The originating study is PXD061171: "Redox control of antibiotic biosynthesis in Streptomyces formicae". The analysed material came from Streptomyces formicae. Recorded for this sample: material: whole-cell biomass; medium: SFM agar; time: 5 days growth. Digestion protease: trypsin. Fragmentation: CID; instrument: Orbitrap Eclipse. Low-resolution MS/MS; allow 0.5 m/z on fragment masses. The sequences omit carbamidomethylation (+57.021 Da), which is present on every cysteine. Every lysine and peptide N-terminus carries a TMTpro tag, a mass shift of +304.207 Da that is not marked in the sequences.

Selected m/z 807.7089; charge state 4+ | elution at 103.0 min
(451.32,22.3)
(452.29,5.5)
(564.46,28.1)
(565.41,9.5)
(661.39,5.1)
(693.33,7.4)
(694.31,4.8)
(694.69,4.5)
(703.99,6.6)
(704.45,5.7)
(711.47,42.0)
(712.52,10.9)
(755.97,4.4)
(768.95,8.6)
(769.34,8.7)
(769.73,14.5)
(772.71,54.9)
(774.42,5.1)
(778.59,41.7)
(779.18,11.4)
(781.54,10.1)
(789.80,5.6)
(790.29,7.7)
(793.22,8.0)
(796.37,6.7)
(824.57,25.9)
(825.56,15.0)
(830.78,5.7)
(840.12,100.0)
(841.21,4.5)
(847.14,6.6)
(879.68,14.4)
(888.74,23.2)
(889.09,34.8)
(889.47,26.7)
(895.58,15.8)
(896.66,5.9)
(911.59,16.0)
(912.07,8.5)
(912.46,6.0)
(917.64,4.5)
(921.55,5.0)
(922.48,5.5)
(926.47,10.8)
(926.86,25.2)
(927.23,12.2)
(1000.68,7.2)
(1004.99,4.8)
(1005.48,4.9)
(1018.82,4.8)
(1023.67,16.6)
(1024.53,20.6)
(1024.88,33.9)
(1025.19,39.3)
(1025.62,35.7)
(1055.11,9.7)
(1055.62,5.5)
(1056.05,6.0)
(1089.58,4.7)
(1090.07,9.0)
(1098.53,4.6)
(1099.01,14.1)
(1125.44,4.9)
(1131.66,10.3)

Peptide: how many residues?
19 amino acid residues.

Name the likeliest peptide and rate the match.
INELIEDEKEWTSHALFLK (confident)

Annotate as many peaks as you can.
840.12 = b16³⁺ | 711.47 = y3 | 778.59 = b14³⁺ | 889.09 = b17³⁺ | 564.46 = y2 | 824.57 = y4 | 451.32 = y1 | 911.59 = b10²⁺ | 895.58 = y5 | 825.56 = y4+i | 1099.01 = b13²⁺ | 712.52 = y3+i | 1131.66 = b7 | 1055.11 = b12²⁺ | 565.41 = y2+i | 1090.07 = b13-NH3²⁺ or b13-H2O²⁺ | 847.14 = b9²⁺ | 703.99 = y9²⁺ | 896.66 = y5+i | 452.29 = y1+i | 661.39 = b3 | 774.42 = b4

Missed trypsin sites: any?
n = 1; after K9.